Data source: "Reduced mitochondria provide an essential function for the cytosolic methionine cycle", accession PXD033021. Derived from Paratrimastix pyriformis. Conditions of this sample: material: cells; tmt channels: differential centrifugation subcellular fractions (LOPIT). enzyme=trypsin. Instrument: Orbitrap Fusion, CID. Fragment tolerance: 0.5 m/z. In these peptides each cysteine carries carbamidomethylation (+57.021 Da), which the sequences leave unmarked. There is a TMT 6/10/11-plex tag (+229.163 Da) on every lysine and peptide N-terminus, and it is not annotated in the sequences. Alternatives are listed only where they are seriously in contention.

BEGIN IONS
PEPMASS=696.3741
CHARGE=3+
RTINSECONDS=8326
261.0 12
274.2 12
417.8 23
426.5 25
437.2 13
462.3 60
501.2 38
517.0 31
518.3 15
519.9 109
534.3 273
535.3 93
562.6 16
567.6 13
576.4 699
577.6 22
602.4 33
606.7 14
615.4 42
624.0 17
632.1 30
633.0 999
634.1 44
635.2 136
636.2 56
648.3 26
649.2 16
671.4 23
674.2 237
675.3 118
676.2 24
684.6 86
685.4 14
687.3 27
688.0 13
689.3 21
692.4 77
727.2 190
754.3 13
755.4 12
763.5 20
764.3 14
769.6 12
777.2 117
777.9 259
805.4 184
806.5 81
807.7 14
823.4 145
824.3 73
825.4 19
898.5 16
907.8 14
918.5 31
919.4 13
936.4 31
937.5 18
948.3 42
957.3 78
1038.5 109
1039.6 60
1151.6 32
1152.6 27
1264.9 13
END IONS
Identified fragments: 501.2 (b3+), 519.9 (b8++), 534.3 (y4+), 535.3 (y4+ isotope), 576.4 (b9++), 602.4 (b4+), 633.0 (b10++), 635.2 (y5+), 636.2 (y5+ isotope), 671.4 (b5-H2O+), 692.4 (y6+), 727.2 (b12++), 777.9 (b13++), 805.4 (y7-H2O+), 806.5 (y7-H2O+ isotope), 823.4 (y7+), 824.3 (y7+ isotope), 918.5 (y8-H2O+), 919.4 (y8-H2O+ isotope), 936.4 (y8+), 937.5 (y8+ isotope), 1038.5 (b8+), 1039.6 (b8+ isotope), 1151.6 (b9+), 1152.6 (b9+ isotope)
Top candidate: ATVTSYADLLMGTPYVR
Estimated confidence: 99%
Modifications: only the fixed ones
Formula: C91[13C]4H152N21[15N]O28S
Error: +1.6 ppm
Order taken from the database: A1-V3, S5-D8, P14-R17